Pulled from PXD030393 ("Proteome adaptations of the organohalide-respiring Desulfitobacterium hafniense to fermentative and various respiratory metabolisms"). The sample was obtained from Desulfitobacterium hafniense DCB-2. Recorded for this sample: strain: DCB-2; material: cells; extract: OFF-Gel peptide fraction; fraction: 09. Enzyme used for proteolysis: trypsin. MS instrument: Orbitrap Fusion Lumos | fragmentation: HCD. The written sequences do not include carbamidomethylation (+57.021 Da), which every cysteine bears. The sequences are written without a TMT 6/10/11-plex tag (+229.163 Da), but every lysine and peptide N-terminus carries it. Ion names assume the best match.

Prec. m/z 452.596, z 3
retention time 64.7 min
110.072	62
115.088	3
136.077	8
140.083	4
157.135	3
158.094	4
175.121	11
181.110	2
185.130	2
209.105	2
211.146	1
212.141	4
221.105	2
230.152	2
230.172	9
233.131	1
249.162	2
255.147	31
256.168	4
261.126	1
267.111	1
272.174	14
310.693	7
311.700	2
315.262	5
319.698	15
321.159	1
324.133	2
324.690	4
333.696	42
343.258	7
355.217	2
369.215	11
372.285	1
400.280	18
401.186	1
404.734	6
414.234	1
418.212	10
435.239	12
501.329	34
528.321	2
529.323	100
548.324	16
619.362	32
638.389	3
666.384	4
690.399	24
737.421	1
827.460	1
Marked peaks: 175.121 y1, 272.174 y2, 435.239 y3, 548.324 y4, 619.362 y5, 690.399 y6, 827.460 y7, 414.234 y7(2+), 343.258 b1, 400.280 b2, 529.323 b3, 666.384 b4, 333.696 b4(2+), 737.421 b5, 369.215 b5(2+), 404.734 b6(2+), 158.094 y1-NH3, 255.147 y2-NH3, 418.212 y3-NH3, 324.690 b4-H2O(2+), 315.262 a1, 372.285 a2, 501.329 a3, 638.389 a4, 157.135 AI-CO internal, 181.110 HA-CO internal, 185.130 AI internal, 209.105 HA internal, 233.131 YP-CO internal, 256.168 AAI internal, 261.126 YP internal, 267.111 EH internal, 324.133 GEH internal, 110.072 imm(H), 136.077 imm(Y), 230.172 tag ion
Sequences that fit:
- IGEHAAIYPR (almost certain, 99%)
PTMs: only the fixed ones
Monoisotopic mass: 1354.7560 Da
Intensity explained: 91%
Cleavages seen: 9 of 9
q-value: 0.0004
From protein: UDP-3-O-(3-hydroxymyristoyl)-like protein (Dhaf_4502, B8FWK5)
Position in protein: 110-119
Protein's organism: Desulfitobacterium hafniense
Measured neutral mass: 1354.766 Da
Residues whose order the peaks leave open: none